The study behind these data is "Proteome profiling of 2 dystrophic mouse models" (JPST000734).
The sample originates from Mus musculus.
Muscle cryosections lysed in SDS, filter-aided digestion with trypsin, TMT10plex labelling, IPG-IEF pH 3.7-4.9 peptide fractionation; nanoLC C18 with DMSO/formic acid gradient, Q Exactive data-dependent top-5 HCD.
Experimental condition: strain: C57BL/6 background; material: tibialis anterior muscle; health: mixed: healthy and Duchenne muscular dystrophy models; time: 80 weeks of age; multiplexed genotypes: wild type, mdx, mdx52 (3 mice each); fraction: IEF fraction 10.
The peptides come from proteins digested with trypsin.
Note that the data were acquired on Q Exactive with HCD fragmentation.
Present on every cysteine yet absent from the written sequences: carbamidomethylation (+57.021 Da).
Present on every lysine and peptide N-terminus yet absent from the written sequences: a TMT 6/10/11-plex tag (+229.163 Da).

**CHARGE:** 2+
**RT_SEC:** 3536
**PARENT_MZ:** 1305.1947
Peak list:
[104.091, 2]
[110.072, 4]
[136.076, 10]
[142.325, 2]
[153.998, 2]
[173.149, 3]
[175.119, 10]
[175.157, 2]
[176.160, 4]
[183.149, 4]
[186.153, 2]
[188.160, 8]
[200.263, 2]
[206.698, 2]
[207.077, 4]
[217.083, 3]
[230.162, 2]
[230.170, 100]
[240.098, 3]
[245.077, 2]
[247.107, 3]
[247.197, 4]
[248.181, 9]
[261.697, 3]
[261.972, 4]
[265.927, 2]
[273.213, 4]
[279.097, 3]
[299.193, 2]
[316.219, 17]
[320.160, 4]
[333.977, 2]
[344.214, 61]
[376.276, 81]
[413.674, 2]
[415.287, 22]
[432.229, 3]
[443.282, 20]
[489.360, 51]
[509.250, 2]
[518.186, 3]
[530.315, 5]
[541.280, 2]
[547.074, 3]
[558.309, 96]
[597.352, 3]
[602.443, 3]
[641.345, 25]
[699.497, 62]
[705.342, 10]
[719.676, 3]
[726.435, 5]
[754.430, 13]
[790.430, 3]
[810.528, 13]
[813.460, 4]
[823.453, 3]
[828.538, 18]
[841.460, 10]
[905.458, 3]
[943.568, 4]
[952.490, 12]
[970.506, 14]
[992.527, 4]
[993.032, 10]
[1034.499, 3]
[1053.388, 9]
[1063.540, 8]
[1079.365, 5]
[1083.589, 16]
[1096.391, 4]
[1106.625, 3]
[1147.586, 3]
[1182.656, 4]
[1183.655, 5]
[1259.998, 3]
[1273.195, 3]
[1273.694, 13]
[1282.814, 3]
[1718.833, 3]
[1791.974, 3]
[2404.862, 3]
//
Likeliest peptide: NVDM(ox)LSELVQEYDEPILK
Reliability: 0.99
Calculated mass: 2608.3712 Da
Intensity explained: 77%
Source protein: Nucleosome assembly protein 1-like 4 (Nap1l4, Q78ZA7)
Position in protein: 169-186
Protein's organism: Mus musculus
Precursor neutral mass: 2608.375 Da
Stretches of unproven order: V9-E11
Peak identities: 376.28 y1, 489.36 y2, 602.44 y3, 699.50 y4, 828.54 y5, 943.57 y6, 1106.63 y7, 1791.97 y13, 344.21 b1, 443.28 b2, 558.31 b3, 705.34 b4, 905.46 b6, 1034.50 b7, 1147.59 b8, 810.53 y5-H2O, 541.28 b3-NH3, 641.35 b4-CH4SO, 754.43 b5-CH4SO, 841.46 b6-CH4SO, 970.51 b7-CH4SO, 1083.59 b8-CH4SO, 1182.66 b9-CH4SO, 316.22 a1, 415.29 a2, 530.32 a3, 1273.20 precursor-CH4SO++, 217.08 int(SE), 245.08 int(DE), 279.10 int(YD), 136.08 immonium Y, 230.17 cleaved tag, 1183.66 b9-CH4SO iso1